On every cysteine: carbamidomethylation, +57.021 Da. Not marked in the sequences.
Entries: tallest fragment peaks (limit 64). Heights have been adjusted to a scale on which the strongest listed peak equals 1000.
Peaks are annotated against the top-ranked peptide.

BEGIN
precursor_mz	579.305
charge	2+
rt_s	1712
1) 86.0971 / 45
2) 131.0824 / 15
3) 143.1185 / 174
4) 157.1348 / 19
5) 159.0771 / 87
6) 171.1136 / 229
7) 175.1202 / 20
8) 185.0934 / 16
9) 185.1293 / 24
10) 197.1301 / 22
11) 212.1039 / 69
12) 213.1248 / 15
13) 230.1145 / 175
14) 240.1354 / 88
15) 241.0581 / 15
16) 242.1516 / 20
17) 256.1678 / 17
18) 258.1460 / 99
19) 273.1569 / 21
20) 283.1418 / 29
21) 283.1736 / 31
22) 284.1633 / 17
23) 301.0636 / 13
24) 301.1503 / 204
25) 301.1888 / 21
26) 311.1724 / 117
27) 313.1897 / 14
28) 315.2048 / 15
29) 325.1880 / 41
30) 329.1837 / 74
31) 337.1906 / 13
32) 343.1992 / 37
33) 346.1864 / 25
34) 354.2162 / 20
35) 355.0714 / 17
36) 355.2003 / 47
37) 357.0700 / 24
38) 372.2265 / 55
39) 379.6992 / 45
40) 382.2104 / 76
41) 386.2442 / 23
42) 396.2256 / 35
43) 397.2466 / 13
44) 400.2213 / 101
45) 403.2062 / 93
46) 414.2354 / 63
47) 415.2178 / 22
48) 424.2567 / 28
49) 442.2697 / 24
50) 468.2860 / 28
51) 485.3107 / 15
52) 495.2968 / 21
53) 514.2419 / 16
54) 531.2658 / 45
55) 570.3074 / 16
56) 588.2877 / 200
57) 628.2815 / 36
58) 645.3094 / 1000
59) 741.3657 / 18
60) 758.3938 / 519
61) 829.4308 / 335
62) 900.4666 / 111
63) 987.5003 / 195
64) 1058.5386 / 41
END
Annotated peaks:
* 175.1202 = y1
* 346.1864 = y4
* 403.2062 = y5
* 531.2658 = y6
* 588.2877 = y7
* 645.3094 = y8
* 758.3938 = y9
* 379.6992 = y9 2+
* 829.4308 = y10
* 415.2178 = y10 2+
* 900.4666 = y11
* 987.5003 = y12
* 1058.5386 = y13
* 171.1136 = b2
* 258.1460 = b3
* 329.1837 = b4
* 400.2213 = b5
* 514.2419 = y6-NH3
* 628.2815 = y8-NH3
* 741.3657 = y9-NH3
* 240.1354 = b3-H2O
* 311.1724 = b4-H2O
* 382.2104 = b5-H2O
* 495.2968 = b6-H2O
* 143.1185 = a2
* 301.1888 = a4
* 372.2265 = a5
* 570.3074 = precursor-H2O 2+
* 131.0824 = AS-CO internal
* 157.1348 = AL-CO internal
* 159.0771 = AS internal
* 185.1293 = AL internal
* 212.1039 = ASA-H2O internal
* 230.1145 = ASA internal
* 242.1516 = ALG internal
* 256.1678 = AAL internal
* 301.1503 = ASAA internal
* 313.1897 = AALG internal
* 343.1992 = SAAL internal
* 86.0971 = imm. L/I
Best candidate: VASAALGGQGGGGR (confidence 0.99)
Modified residues: none; Calculated monoisotopic mass: 1156.5949 Da; Explained intensity: 89%; Bond coverage: 11 of 13; Neutral mass: 1156.595 Da; Stretches of unproven order: none

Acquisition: The sample was digested using trypsin. Data acquired on Q Exactive.